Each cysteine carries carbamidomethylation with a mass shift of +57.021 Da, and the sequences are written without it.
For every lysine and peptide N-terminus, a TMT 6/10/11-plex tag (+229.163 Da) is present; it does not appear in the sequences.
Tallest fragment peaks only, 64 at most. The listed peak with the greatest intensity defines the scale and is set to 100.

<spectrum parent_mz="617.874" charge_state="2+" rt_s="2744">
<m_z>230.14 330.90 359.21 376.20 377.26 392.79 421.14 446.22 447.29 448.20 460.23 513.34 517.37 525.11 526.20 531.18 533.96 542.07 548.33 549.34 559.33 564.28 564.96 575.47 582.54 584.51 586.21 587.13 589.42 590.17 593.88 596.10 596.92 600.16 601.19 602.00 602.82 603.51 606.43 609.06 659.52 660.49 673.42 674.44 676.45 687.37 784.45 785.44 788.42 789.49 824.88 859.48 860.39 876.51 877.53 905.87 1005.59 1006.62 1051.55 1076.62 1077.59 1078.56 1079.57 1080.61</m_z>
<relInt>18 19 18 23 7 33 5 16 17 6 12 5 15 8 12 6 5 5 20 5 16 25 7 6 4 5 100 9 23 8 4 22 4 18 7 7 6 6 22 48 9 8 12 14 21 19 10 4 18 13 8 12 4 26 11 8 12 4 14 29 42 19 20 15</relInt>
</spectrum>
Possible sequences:
* ESLQTAK 0.98
Formula: C48[13C]8H97N11[15N]2O17
Explained intensity: 32%
Cleavages seen: 6 of 6
Protein match: Myc box-dependent-interacting protein 1 (Bin1, O08539)
Protein positions: 158-164
Taxon: Mus musculus
Observed mass: 1233.733 Da
Peptide ends: one end was not made by the enzyme
Stretches of unproven order: none
Ions assigned:
prec-H2O^2	609.06
y6	876.51
y1	376.20
y4	676.45
y3	548.33
b4	687.37
b5	788.42
b1	359.21
y2	447.29
b2	446.22
b3	559.33
y5	789.49
b6	859.48
y6 13C	877.53
y1 13C	377.26
y2 13C	448.20
y3 13C	549.34
b6 13C	860.39

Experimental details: The sample derives from Mus musculus. Whole eyes minus lens; reduction, alkylation, ethanol-chloroform precipitation, trypsin digestion, TMT11 labelling, pooled, high-pH reversed-phase fractionation into 12 fractions, SPS-MS3 on Orbitrap Fusion Lumos. Digest: trypsin. Acquisition details: instrument Orbitrap Fusion Lumos, fragmentation CID. Fragment m/z values are accurate only to about 0.5.